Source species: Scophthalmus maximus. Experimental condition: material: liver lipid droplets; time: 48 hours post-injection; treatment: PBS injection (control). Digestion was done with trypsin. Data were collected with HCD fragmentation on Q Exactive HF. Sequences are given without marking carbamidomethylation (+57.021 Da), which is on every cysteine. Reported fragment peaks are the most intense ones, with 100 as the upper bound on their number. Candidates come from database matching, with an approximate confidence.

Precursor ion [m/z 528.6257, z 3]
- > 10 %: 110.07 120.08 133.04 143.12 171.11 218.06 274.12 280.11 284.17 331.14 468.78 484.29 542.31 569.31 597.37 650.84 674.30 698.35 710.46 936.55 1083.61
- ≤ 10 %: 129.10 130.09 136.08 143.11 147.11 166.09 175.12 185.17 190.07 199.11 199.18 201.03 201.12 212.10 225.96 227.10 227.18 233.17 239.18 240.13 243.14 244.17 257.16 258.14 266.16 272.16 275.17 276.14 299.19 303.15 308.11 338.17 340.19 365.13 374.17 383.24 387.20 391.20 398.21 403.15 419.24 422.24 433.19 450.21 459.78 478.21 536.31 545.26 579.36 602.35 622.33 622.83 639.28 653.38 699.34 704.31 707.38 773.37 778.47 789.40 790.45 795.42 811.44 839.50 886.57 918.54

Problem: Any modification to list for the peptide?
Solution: Modifications to report: none.

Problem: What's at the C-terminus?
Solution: K, that is, lysine.

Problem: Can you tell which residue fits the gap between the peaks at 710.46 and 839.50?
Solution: The match is glutamate (E): gap 129.04, residue mass 129.04.

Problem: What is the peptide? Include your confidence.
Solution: {"GLLGCFPEIITVHK": 0.99}

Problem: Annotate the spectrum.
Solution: 110.07 immonium H | 120.08 immonium F | 129.10 y1-H2O | 130.09 y1-NH3 | 133.04 immonium C(cam) | 143.12 a2 | 147.11 y1 | 171.11 b2 | 190.07 int. GC-CO | 199.11 int. PE-CO | 199.18 int. LL-CO | 201.12 int. TV | 218.06 int. GC | 227.10 int. PE | 227.18 int. LL | 243.14 int. EI | 266.16 y2-H2O | 280.11 int. CF-CO | 299.19 y5^2 | 308.11 int. CF | 331.14 int. LGC | 340.19 int. PEI | 365.13 int. GCF | 383.24 y3 | 459.78 y8-H2O^2 | 468.78 y8^2 | 478.21 int. LGCF | 484.29 y4 | 542.31 y9^2 | 579.36 y5-H2O | 597.37 y5 | 622.33 y10^2 | 650.84 y11^2 | 707.38 y12^2 | 710.46 y6 | 839.50 y7 | 918.54 y8-H2O | 936.55 y8 | 1083.61 y9

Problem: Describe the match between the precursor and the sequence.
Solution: The expected m/z is 528.6253, making the error +0.7 ppm.